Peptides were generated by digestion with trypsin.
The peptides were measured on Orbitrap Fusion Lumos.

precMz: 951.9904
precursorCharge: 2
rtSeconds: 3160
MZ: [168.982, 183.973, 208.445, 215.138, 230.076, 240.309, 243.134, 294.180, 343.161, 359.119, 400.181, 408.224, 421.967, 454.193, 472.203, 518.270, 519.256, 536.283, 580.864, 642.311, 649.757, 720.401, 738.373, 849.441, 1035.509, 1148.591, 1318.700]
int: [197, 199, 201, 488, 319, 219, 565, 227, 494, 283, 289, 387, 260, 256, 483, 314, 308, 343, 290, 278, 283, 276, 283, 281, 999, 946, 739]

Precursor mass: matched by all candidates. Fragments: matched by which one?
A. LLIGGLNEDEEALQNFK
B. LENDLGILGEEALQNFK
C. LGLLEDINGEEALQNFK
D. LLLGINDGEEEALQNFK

Select B (LENDLGILGEEALQNFK). Matches among the b and y ions: 5 for A, 11 for B, 6 for C and 5 for D.

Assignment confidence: 99%
Assigned peaks:
  215.138 a2
  230.076 internal ND
  243.134 b2
  294.180 y2
  343.161 internal NDL
  359.119 internal END
  400.181 internal NDLG
  408.224 y3
  454.193 b4-H2O
  472.203 b4
  518.270 y4-H2O
  519.256 y4-NH3
  536.283 y4
  642.311 b6
  720.401 y6
  738.373 b7-NH3
  849.441 y7
  1035.509 y9
  1148.591 y10
  1318.700 y12